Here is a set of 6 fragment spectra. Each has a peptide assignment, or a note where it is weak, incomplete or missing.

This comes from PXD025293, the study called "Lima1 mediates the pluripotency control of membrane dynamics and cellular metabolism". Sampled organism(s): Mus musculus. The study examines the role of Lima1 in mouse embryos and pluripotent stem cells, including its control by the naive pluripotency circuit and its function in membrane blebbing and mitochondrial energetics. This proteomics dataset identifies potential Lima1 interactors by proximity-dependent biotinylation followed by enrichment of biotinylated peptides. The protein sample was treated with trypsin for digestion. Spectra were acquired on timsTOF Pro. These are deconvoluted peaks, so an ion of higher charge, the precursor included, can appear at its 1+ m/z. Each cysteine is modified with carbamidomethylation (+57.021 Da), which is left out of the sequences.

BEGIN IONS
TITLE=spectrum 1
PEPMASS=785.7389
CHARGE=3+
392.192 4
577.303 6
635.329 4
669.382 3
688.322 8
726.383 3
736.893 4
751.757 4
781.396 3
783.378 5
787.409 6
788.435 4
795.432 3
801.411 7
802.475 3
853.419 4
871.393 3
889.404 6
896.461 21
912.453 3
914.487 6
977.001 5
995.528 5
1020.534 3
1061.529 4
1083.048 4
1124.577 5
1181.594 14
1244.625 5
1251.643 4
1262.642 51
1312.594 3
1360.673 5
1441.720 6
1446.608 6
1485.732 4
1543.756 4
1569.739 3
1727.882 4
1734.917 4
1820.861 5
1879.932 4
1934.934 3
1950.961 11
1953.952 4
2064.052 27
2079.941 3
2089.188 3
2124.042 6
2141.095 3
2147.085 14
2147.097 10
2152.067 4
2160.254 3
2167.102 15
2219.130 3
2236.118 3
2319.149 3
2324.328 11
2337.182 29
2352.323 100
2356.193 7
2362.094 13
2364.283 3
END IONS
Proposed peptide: VIHDNFGIVEGLM(+15.99)TTVHAITAT
Conf.: 0.99
Chemical formula: C104H167N27O33S
Theoretical neutral mass: 2354.1940 Da
Bond coverage: 12 of 21
Measured neutral mass: 2354.195 Da
Order taken from the database: V1-G7, T14-H17
Annotated peaks: 392.192 b7++ | 783.378 b7+ | 795.432 y8-H2O+ | 896.461 b8+ | 914.487 y9+ | 995.528 b9+ | 1061.529 y10+ | 1083.048 b20++ | 1124.577 b10+ | 1181.594 b11+ | 1360.673 y13+ | 1441.720 b13+ | 1879.932 b17+ | 1950.961 b18+ | 2064.052 b19+ | 2147.097 b20-H2O+ | 2219.130 b21-NH3+ | 2236.118 b21+

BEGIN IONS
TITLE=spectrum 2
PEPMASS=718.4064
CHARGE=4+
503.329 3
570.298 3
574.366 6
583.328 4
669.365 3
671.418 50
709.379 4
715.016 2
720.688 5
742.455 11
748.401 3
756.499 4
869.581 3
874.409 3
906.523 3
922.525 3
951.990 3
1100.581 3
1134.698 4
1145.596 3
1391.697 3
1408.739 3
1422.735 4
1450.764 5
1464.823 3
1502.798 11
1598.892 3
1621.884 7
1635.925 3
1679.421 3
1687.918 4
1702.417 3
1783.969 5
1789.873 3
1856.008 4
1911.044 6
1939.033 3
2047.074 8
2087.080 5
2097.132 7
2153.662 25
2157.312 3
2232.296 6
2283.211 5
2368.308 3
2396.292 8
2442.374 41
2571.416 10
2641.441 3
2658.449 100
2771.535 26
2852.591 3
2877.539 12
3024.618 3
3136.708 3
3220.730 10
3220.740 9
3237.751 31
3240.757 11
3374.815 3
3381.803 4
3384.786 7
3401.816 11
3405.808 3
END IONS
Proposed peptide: VLSEPNPRPVFGICLGHQLLALAIGAK
Conf.: 0.90
Chemical formula: C131H216N36O34S
Theoretical neutral mass: 2869.6000 Da
Bond coverage: 8 of 26
Measured neutral mass: 2869.596 Da
Order taken from the database: P5-I13, C14-G16, H17-Q18, L20-K27
Annotated peaks: 756.499 y8+ | 869.581 y9+ | 1134.698 y11+ | 1464.823 y14+ | 2442.374 y23+ | 2571.416 y24+ | 2641.441 y25-NH3+ | 2658.449 y25+ | 2771.535 y26+

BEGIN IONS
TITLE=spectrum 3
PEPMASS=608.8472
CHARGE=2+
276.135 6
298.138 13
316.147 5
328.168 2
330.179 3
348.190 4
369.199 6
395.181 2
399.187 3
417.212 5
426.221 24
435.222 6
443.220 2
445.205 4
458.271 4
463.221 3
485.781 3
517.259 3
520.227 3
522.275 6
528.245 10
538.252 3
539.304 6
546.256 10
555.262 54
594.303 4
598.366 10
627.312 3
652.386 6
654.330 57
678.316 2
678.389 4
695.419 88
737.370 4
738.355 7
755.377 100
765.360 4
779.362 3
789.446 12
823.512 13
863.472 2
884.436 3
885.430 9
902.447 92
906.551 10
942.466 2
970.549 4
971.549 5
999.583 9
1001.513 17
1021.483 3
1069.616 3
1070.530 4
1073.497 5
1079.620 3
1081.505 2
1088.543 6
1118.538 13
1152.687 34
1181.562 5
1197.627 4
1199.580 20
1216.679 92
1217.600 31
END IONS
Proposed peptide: FVM(+15.99)KPPQVVR
Conf.: 0.90
Chemical formula: C56H93N15O13S
Theoretical neutral mass: 1215.6798 Da
Bond coverage: 5 of 9
Measured neutral mass: 1215.680 Da
Order taken from the database: P6-R10
Annotated peaks: 330.179 b3-CH4SO+ | 485.781 y8++ | 522.275 b4+ | 598.366 y5+ | 678.389 y6-NH3+ | 695.419 y6+ | 823.512 y7+ | 906.551 y8-CH4SO+ | 970.549 y8+ | 971.549 y8+ M+1 | 1069.616 y9+ | 1216.679 precursor+

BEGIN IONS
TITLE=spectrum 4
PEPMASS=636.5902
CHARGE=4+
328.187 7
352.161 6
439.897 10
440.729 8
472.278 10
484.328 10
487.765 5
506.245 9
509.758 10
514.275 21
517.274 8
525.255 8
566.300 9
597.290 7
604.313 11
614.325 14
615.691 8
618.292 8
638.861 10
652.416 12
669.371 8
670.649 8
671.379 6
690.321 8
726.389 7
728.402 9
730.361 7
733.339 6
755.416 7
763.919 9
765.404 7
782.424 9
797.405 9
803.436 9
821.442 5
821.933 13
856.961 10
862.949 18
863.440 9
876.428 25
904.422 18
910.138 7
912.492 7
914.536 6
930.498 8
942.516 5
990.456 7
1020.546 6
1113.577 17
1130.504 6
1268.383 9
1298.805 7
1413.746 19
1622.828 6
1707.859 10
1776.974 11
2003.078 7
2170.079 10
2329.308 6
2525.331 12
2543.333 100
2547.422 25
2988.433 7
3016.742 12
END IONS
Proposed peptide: HLQHHNHLLWLSPTSRPDLGGK
Conf.: 0.90
Chemical formula: C114H175N37O30
Theoretical neutral mass: 2542.3306 Da
Bond coverage: 6 of 21
Measured neutral mass: 2542.332 Da
Order taken from the database: H1-N6, W10-S12, T14-K22
Annotated peaks: 514.275 y10++ | 763.919 y14++ | 876.428 a7+ | 904.422 b7+ | 912.492 y9-H2O+ | 930.498 y9+ | 1113.577 b9-NH3+ | 1413.746 y13+ | 1776.974 y16+ | 2543.333 precursor+

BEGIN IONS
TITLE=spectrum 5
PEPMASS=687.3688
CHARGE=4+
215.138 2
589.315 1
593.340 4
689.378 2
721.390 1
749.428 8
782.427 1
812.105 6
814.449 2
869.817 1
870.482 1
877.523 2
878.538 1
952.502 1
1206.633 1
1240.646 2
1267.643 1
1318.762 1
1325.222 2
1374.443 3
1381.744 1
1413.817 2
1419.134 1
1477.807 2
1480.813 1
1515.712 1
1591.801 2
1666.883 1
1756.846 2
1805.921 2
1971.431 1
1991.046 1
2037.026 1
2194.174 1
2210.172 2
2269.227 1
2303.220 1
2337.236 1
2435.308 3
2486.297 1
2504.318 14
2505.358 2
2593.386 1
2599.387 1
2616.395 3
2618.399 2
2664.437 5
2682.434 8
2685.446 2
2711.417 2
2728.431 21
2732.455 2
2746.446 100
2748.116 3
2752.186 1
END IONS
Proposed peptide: ELATVRTICSHVQNM(+15.99)IKGVTLGFR
Conf.: 0.60
Measured neutral mass: 2745.446 Da
Annotated peaks: 215.138 a2+ | 593.340 y5+ | 749.428 y7+ | 877.523 y8+ | 1591.801 b14-H2O+ | 1756.846 b15+ | 1805.921 b16-CH4SO+ | 1991.046 b18-CH4SO+ | 2037.026 b18-H2O+ | 2486.297 y22-H2O+ | 2504.318 y22+ | 2599.387 y23-H2O+ | 2746.446 precursor+

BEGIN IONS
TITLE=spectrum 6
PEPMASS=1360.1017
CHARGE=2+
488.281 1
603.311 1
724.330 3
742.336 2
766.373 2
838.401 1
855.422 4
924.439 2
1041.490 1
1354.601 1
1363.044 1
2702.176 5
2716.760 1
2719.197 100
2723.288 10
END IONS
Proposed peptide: YTNLSYIGEGAYGM(+15.99)VCSAYDNLNK
Conf.: 0.90
Chemical formula: C118H175N29O41S2
Theoretical neutral mass: 2718.1942 Da
Bond coverage: 7 of 23
Measured neutral mass: 2718.189 Da
Order taken from the database: Y1-Y6, G8-E9, G10-C16, S17-A18, N21-K24
Annotated peaks: 488.281 y4+ | 603.311 y5+ | 724.330 b6-H2O+ | 742.336 b6+ | 766.373 y6+ | 838.401 b7-NH3+ | 855.422 b7+ | 924.439 y8+ | 1041.490 b9+ | 2719.197 precursor+